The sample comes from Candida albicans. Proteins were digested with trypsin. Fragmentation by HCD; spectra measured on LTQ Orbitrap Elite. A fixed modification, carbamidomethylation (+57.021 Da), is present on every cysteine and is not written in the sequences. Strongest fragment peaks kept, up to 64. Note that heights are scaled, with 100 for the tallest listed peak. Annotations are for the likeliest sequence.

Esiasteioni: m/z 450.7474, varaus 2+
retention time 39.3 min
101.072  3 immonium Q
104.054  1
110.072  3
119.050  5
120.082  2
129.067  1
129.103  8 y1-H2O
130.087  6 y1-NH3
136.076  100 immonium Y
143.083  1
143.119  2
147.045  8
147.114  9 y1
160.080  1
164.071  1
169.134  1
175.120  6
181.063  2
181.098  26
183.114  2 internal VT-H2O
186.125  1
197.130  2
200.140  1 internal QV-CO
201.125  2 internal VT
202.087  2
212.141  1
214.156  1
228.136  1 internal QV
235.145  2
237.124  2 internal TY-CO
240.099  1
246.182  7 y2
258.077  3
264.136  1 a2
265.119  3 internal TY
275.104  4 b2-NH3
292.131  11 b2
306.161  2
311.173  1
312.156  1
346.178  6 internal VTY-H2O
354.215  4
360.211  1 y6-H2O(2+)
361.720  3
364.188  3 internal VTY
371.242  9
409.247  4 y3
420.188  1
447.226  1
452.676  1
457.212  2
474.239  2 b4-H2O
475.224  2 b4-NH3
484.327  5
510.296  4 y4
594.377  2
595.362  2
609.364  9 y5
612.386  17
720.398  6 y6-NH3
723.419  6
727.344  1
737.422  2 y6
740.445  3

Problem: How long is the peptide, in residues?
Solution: Peptide length = 7 residues.

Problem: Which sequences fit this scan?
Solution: YQVTYVK
Match confidence: 99%

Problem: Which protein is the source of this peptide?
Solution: Large ribosomal subunit protein uL30m (MRPL33, A0A1D8PJ23), residues 38 to 44.